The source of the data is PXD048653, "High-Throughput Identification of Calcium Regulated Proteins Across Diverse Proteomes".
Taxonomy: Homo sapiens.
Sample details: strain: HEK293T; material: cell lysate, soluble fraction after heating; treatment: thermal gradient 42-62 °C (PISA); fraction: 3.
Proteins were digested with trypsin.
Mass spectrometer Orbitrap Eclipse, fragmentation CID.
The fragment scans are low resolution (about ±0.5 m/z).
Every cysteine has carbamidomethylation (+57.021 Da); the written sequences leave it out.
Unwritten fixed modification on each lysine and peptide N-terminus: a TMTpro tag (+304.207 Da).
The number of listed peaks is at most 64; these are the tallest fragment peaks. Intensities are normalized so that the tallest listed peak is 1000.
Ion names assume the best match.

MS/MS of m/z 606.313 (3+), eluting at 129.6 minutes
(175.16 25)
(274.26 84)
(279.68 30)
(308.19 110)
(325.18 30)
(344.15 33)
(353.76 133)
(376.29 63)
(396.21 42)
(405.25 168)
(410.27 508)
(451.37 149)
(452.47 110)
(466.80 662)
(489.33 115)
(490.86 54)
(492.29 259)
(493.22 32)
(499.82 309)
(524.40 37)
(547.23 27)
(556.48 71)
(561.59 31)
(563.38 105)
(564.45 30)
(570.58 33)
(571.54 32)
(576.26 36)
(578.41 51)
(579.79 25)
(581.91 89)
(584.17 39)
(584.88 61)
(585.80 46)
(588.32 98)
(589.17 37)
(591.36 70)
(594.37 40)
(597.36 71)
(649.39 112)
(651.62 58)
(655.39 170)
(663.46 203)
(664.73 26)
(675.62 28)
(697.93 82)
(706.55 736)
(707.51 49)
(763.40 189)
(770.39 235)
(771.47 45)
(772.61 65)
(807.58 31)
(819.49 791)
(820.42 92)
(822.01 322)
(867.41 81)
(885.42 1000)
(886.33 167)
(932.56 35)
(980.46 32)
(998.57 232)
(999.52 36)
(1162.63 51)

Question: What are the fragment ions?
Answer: 175.16 y1 +R, 274.26 y2 +V, 405.25 y3 +M, 492.29 y4 +S, 655.39 y5 +Y, 770.39 y6 +D, 885.42 y7 +D, 998.57 y8 +I, 499.82 y8^2, 556.48 y9^2 +L, 584.88 y10^2 +G, 376.29 b1 +A, 489.33 b2 +I, 649.39 b3 +C, 706.55 b4 +G, 353.76 b4^2, 819.49 b5 +L, 410.27 b5^2, 932.56 b6 +I, 466.80 b6^2, 524.40 b7^2 +D, 1162.63 b8 +D, 581.91 b8^2, 663.46 b9^2 +Y, 772.61 b11^2 +SM, 822.01 b12^2 +V, 867.41 y7-18, 980.46 y8-18, 697.93 b10-18^2, 763.40 b11-18^2, 493.22 y4 13C, 707.51 b4 13C, 771.47 y6 13C, 820.42 b5 13C, 886.33 y7 13C, 999.52 y8 13C

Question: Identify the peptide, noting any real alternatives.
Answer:
1. AICGLIDDYSMVR - 0.99

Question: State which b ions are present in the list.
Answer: b1, b2, b3, b4, b5, b6, b7, b8, b9, b11 and b12.

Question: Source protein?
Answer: GPN-loop GTPase 3 (GPN3, Q9UHW5), residues 217 to 229.